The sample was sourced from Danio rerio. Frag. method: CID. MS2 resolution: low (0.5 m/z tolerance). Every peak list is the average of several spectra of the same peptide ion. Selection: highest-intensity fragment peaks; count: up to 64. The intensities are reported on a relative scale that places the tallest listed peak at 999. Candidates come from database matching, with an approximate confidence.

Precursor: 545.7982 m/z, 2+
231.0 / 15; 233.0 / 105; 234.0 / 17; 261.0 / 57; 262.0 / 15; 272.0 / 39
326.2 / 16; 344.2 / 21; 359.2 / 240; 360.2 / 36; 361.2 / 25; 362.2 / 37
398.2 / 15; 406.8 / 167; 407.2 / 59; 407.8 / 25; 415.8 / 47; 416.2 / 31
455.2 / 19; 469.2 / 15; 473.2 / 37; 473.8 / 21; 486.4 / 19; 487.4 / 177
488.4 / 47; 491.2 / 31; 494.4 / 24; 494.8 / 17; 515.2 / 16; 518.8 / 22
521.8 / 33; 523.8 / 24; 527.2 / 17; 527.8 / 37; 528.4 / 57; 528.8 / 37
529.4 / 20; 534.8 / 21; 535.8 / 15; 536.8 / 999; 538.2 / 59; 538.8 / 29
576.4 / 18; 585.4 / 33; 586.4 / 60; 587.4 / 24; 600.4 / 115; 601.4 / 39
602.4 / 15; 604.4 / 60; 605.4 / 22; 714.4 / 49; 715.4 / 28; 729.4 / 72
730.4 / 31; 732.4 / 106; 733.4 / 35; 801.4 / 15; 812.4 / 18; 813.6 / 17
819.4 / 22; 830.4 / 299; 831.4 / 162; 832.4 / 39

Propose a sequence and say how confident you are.
FLTEIQSPR
Probability: 99%

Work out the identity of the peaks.
prec-H2O^2 at 536.8, y7 at 830.4, y3 at 359.2, y4 at 487.4, y7-H2O^2 at 406.8, y7+i at 831.4, y5 at 600.4, b6 at 732.4, y6 at 729.4, b5 at 604.4, b5-H2O at 586.4, b6-H2O at 714.4, y4+i at 488.4, y5+i at 601.4, b3 at 362.2, b4-H2O at 473.2, y3+i at 360.2, b6+i at 733.4, b4 at 491.2, y6+i at 730.4, b5-H2O+i at 587.4, b7 at 819.4, b5+i at 605.4, b3-H2O at 344.2